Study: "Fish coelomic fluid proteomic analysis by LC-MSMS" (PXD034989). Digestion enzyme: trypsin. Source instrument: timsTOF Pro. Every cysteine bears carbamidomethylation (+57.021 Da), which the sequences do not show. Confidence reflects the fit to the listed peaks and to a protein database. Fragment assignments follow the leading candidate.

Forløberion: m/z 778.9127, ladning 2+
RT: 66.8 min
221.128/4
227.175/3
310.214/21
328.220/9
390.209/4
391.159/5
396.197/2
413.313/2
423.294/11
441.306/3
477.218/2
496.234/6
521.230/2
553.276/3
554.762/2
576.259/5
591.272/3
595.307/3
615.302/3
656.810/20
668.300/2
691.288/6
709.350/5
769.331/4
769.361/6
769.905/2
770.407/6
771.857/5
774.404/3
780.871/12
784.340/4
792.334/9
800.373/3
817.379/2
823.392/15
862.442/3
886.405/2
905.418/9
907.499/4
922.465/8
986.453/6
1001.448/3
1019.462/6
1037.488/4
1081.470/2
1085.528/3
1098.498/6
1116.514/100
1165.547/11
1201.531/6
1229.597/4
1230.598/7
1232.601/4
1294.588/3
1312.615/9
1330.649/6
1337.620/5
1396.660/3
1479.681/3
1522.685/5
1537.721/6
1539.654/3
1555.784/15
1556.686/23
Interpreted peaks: y(5) (576.259), y(6) +D (691.288), y(7) +T (792.334), y(8) +L (905.418), y(9) +N (1019.462), y(10) +P (1116.514), y(11) +I (1229.597), y(11)^2 (615.302), y(12) +T (1330.649), b(2) +LL (227.175), b(3) +T (328.220), b(4) +I (441.306), y(9)-H2O (1001.448), y(10)-H2O (1098.498), b(3)-H2O (310.214), b(4)-H2O (423.294), a(4) (413.313), prec-H2O^2 (769.905)
Peptide: LLTIPNLTDQDEGK
P(correct): 99%
Modified residues: none
Calculated monoisotopic mass: 1555.8094 Da
Precursor error: +1.0 ppm
Cleavages seen: 8 of 13
Precursor neutral mass: 1555.811 Da
Residues whose order the peaks leave open: Q10-K14